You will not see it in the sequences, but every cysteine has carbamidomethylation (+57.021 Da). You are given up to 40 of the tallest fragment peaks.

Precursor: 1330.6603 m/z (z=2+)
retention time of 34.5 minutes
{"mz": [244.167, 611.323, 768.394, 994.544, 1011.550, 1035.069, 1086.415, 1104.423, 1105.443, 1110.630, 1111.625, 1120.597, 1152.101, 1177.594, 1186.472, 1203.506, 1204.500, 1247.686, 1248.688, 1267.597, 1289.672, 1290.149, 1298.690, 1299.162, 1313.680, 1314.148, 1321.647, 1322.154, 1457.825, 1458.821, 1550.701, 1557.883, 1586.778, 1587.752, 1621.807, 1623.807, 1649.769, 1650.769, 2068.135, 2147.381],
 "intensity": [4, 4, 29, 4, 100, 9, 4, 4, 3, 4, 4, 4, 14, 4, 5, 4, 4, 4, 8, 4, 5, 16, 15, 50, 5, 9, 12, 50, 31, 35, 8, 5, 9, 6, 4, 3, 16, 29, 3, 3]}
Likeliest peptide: ENDM(ox)SPSNNVVPIHVPPTTENKPK (confidence 0.90)
Modified residues: oxidation on M4; Molecular formula: C113H182N32O40S; Intensity explained: 61%; Bond coverage: 7 of 23; Protein match: Ras-related protein Rab-11A (RAB11A, P62491); Protein's organism: Homo sapiens; Observed mass: 2659.306 Da; Order not fixed by the main ion series: E1-S5, P6-V10, P12-I13, P16-K22, P23-K24
Explained peaks: 244.17 = y2; 611.32 = int(PSNNVV); 1011.55 = y9; 1086.42 = b10-H2O; 1104.42 = b10; 1110.63 = y10; 1111.63 = y10 iso1; 1186.47 = b11-NH3; 1203.51 = b11; 1204.50 = b11 iso1; 1247.69 = y11; 1321.65 = precursor-H2O^2+; 1322.15 = precursor-NH3^2+; 1457.83 = y13; 1458.82 = y13 iso1; 1550.70 = b14; 1649.77 = b15; 1650.77 = b15 iso1; 2068.14 = y19

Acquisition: Sample from Homo sapiens. For digestion, trypsin was used. Acquired with HCD fragmentation.